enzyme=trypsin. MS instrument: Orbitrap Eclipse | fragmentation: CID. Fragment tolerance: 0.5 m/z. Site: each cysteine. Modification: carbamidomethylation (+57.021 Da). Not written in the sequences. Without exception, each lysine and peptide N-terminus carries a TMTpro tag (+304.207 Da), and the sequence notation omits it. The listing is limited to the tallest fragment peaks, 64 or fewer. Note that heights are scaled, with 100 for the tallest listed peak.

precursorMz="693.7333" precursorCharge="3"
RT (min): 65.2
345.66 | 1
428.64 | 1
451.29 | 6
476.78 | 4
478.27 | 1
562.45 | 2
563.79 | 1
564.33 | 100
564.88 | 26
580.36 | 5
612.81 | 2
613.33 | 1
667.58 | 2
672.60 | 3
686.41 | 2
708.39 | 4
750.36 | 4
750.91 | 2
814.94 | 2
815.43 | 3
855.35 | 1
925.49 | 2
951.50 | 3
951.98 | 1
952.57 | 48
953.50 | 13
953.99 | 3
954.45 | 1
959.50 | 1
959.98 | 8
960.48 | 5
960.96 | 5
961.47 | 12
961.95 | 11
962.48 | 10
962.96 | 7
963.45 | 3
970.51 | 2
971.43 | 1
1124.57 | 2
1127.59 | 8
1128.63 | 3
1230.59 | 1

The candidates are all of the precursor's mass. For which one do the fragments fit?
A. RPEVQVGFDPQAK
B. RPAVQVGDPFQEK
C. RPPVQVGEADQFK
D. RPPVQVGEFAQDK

The answer is B, RPAVQVGDPFQEK.

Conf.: 0.99
Peak identities:
451.29 → y1
476.78 → y5^2+
564.33 → b8^2+
580.36 → y2
708.39 → y3
750.36 → b11^2+
815.43 → b12^2+
952.57 → y5
953.50 → y5 iso1
1124.57 → y7
1127.59 → b8
1128.63 → b8 iso1